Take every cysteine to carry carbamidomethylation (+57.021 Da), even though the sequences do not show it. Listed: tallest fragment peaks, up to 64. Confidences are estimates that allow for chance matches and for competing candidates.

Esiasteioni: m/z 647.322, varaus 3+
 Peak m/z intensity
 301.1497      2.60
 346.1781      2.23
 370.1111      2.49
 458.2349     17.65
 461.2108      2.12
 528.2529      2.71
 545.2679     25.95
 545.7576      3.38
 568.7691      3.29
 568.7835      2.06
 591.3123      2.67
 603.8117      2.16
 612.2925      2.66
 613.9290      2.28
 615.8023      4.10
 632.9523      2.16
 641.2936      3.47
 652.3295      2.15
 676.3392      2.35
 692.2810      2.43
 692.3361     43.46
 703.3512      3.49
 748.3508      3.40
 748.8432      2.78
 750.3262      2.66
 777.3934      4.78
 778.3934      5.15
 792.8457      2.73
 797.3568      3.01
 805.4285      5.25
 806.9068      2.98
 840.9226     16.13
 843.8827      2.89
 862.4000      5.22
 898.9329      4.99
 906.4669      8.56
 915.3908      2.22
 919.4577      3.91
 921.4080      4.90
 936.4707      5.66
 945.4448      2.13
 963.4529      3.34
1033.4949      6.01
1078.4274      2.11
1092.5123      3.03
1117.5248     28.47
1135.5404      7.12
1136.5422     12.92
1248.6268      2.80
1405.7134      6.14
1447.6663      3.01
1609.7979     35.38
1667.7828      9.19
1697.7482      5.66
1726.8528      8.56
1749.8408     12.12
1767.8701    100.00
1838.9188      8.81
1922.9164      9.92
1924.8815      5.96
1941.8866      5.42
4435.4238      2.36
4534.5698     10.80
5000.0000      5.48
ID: TASAGFDRDITIFSPEGR [very high, 99%]
Calculated monoisotopic mass: 1938.9436 Da | Backbone bonds with an ion: 11 of 17 | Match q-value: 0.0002 | Observed mass: 1938.944 Da | Residues whose order the peaks leave open: G5-F6, D7-D9, P15-R18
Marked peaks:
458.2349 → y4
545.2679 → y5
692.3361 → y6
805.4285 → y7
906.4669 → y8
1405.7134 → y12
703.3512 → y12²⁺
1609.7979 → y14
840.9226 → y15²⁺
1767.8701 → y16
1838.9188 → y17
921.4080 → b9
461.2108 → b9²⁺
1135.5404 → b11
1248.6268 → b12
1749.8408 → y16-H2O
1117.5248 → b11-H2O
615.8023 → b12-H2O²⁺

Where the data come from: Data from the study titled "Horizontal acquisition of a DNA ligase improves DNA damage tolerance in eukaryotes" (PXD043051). The analysed material came from Adineta vaga. The peptides result from digestion with trypsin. Note that the instrument was timsTOF Pro.